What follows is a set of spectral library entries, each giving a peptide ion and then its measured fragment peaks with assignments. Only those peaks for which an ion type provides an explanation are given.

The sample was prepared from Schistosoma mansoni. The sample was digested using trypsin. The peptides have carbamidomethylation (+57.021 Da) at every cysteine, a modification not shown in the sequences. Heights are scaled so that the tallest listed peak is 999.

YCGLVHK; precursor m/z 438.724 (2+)
72.0813 106 imm. V
84.0813 275 imm. K-NH3
86.0966 370 imm. L/I
101.1076 22 imm. K
110.0713 467 imm. H
129.1020 235 y1-H2O
130.0861 95 y1-NH3
133.0430 25 imm. C(cam)
136.0756 999 imm. Y
147.1125 150 y1
218.0590 27 int CG
237.1348 57 int VH
266.1605 154 y2-H2O
284.1707 232 y2
324.1009 22 b2
331.1436 85 int CGL
381.1207 19 b3
383.2391 41 y3
407.2392 43 int GLVH
553.3444 84 y5
696.3542 19 y6-NH3
713.3750 63 y6
Probability correct: 0.99

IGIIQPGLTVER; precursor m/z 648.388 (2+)
101.0712 159 imm. Q
143.1179 140 a2
171.1123 167 b2
175.1185 445 y1
284.1968 273 b3
304.1619 90 y2
329.1814 233 y6-NH3(2+)
674.3826 85 y6
771.4348 999 y7
881.4763 111 y8-H2O
882.4726 135 y8-NH3
899.4962 213 y8
1012.5735 145 y9
Probability correct: 0.99

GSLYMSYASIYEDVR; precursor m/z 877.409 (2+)
136.0757 999 imm. Y
175.1188 743 y1
240.1340 425 b3-H2O
258.1446 178 b3
274.1871 794 y2
681.3196 235 y5
881.4393 336 y7
952.4749 540 y8
1055.4845 289 b10-H2O
1115.5322 307 y9
1202.5693 720 y10
1333.6002 461 y11
Probability correct: 0.99

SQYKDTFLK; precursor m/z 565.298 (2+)
84.0448 134 imm. Q-NH3
84.0810 452 imm. K-NH3
86.0965 999 imm. L/I
88.0394 77 imm. D
120.0806 224 imm. F
129.1022 581 y1-H2O
130.0863 294 y1-NH3
136.0757 195 imm. Y
147.1122 396 y1
199.0707 57 b2-NH3
216.0976 256 b2
260.1964 132 y2
508.3121 50 y4
623.3433 73 y5
751.4370 66 y6
914.4982 87 y7
1025.5305 49 y8-NH3
Probability correct: 0.99

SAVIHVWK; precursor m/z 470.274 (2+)
72.0812 618 imm. V
84.0811 489 imm. K-NH3
86.0966 999 imm. L/I
110.0712 566 imm. H
129.1019 580 y1-H2O
130.0860 214 y1-NH3
141.0657 93 b2-H2O
147.1124 251 y1
159.0763 267 b2
159.0912 52 imm. W
333.1913 133 y2
350.2181 297 int VIH
432.2608 62 y3
449.2870 47 int VIHV
569.3183 145 y4
682.4039 68 y5
Probability correct: 0.99